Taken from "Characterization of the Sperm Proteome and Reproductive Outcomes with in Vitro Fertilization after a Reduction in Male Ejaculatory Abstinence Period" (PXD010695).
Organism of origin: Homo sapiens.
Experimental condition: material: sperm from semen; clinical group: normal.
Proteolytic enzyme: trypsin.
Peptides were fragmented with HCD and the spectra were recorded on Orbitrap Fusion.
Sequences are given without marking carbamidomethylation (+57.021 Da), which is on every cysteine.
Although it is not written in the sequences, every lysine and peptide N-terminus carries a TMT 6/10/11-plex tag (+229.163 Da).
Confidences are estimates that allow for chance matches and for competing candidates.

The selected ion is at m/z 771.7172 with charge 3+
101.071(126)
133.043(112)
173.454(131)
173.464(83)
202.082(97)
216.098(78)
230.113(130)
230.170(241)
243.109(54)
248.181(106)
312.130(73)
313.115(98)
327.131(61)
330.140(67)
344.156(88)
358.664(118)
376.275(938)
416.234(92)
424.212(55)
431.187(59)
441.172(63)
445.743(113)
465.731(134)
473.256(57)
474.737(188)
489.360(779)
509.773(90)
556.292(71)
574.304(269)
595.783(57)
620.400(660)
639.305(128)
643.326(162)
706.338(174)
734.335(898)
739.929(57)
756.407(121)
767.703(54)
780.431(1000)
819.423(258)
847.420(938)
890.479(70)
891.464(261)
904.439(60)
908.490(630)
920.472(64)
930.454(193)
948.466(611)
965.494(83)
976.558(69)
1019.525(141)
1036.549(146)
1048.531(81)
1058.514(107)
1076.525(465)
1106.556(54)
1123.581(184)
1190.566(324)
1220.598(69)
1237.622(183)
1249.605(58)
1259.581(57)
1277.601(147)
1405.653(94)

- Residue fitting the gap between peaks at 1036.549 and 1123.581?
  gap=87.032; residue=serine (S); residue mass=87.032

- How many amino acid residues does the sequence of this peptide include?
  16 residues long.

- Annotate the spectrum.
  780.43 y4, 376.28 y1, 847.42 b6, 734.34 b5, 489.36 y2, 620.40 y3, 908.49 y5, 948.47 b7, 1076.53 b8, 1190.57 b9, 574.30 b4, 891.46 y5-NH3, 819.42 a6, 230.17 cleaved tag, 930.45 b7-H2O, 1123.58 y7, 1237.62 y8, 706.34 a5, 1277.60 b10, 1036.55 y6, 1019.53 y6-NH3, 230.11 internal-TQ, 101.07 Imm-Q, 133.04 Imm-C(cam), 1058.51 b8-H2O, 202.08 internal-NS, 1405.65 b11, 416.23 b2, 344.16 internal-TQN, 1048.53 a8, 216.10 internal-SQ, 312.13 internal-QNS-H2O, 556.29 b4-H2O, 1220.60 y8-NH3, 330.14 internal-QNS, 920.47 a7, 431.19 internal-TQNS, 1249.61 a10, 473.26 b3, 1259.58 b10-H2O, 243.11 internal-QN, 1106.56 y7-NH3

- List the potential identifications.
  GEGTCITQNSQQCMLK (prob. 0.99)

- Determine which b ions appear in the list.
  b2, b3, b4, b5, b6, b7, b8, b9, b10 and b11.

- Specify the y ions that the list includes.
  y1, y2, y3, y4, y5, y6, y7 and y8.

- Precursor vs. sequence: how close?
  Theoretical m/z 771.7182; mass error -1.3 ppm.

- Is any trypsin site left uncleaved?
  None were missed.